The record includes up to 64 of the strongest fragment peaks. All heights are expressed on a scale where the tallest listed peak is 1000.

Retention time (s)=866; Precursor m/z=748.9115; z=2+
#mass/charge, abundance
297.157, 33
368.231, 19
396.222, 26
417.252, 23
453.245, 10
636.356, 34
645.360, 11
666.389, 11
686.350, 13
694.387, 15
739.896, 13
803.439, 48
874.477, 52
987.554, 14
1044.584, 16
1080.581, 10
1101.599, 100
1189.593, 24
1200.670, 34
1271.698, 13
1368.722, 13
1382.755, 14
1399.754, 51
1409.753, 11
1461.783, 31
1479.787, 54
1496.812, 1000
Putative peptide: PQAVGGLASALDNRK, probability 99%
Formula: C63H109N21O21; Calculated mass: 1495.8107 Da; Mass error: -1.5 ppm; Share of listed intensity explained: 91%; Protein: TOM1-like protein 2 (Tom1l2, Q5SRX1); Neutral mass: 1495.808 Da; Order taken from the database: S9-A10, L11-D12, N13-K15
Fragment assignments:
1496.81 parent
1101.60 y11
874.48 y8
1399.75 y14
803.44 y7
636.36 y13++
1200.67 y12
297.16 b3
396.22 b4
417.25 y3
368.23 a4
1044.58 y10
694.39 b8
1382.76 y14-NH3
987.55 y9
739.90 parent-H2O++
1271.70 y13
645.36 y5
666.39 a8
453.25 b5
1080.58 b12

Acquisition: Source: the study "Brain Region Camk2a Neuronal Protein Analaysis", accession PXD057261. Species: Mus musculus. Digestion protease: trypsin. The peptides were measured on timsTOF Pro.